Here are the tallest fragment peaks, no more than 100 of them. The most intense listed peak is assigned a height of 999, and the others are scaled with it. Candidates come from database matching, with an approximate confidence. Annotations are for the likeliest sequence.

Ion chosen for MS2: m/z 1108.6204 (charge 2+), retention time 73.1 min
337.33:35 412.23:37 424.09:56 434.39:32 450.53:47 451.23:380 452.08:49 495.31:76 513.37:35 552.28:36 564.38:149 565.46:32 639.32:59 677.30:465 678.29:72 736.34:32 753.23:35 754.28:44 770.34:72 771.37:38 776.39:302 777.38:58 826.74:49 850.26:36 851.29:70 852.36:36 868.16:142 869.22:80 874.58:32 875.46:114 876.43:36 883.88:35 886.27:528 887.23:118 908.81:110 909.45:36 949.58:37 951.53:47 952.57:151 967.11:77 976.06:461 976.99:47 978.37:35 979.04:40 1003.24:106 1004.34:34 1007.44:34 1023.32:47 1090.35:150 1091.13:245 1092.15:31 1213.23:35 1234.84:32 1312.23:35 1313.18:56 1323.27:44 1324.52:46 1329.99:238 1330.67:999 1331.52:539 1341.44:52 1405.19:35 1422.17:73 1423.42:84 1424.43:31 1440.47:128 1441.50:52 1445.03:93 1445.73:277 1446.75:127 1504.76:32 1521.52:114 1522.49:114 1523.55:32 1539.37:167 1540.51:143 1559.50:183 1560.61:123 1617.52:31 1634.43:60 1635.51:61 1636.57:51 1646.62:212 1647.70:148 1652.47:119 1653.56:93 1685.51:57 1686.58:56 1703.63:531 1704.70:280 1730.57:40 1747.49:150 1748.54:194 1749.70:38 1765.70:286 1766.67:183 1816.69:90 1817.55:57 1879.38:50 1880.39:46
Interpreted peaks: y4 = 451.23; y5 = 564.38; y6 = 677.30; y7 = 776.39; y8 = 875.46; y9 = 1003.24; y12 = 1330.67; y13 = 1445.73; y14 = 1559.50; y15 = 1646.62; y16 = 1703.63; y17 = 1816.69; y17²⁺ = 908.81; y18²⁺ = 952.57; b10 = 886.27; b13 = 1213.23; b14 = 1341.44; b15 = 1440.47; b16 = 1539.37; b17 = 1652.47; b18 = 1765.70; b6-H2O = 495.31; b7-H2O = 552.28; b8-H2O = 639.32; b9-H2O = 753.23; b9-NH3 = 754.28; b10-H2O = 868.16; b14-NH3 = 1324.52; b15-NH3 = 1423.42; b16-H2O = 1521.52; y4 isotope = 452.08; y5 isotope = 565.46; y6 isotope = 678.29; y7 isotope = 777.38; y8 isotope = 876.43; b10 isotope = 887.23; y9 isotope = 1004.34; y12 isotope = 1331.52; b15-NH3 isotope = 1424.43; b15 isotope = 1441.50; y13 isotope = 1446.75; b16-H2O isotope = 1522.49; b16 isotope = 1540.51; y14 isotope = 1560.61; y15 isotope = 1647.70; b17 isotope = 1653.56; y16 isotope = 1704.70; b18 isotope = 1766.67; y17 isotope = 1817.55
Ranked matches:
- LGAASLGSNDPETQVVLINAIK(+6.02), confident, 99%
Mods: a heavy SILAC label on K22; Calculated mass: 2215.2155 Da; Precursor mass error: +4.8 ppm; Matched intensity: 70%; Source protein: Talin-2 (Tln2, Q71LX4); Location: 1976-1997; Taxon: Mus musculus; Observed mass: 2215.226 Da; Residues the ladder does not order: L1-A4, P11-T13, N19-K22

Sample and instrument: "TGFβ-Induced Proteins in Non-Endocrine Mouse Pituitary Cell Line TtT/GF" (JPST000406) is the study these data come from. The sample originates from Mus musculus. Conditions of this sample: strain: TtT/GF; material: cultured cells; silac mix: vehicle (light) and SB431542 TGFβ receptor I inhibitor (heavy); fraction: fraction 3. Protease: trypsin. Acquisition instrument: LTQ Orbitrap. Fragments were measured at unit resolution, so match them within 0.5 m/z.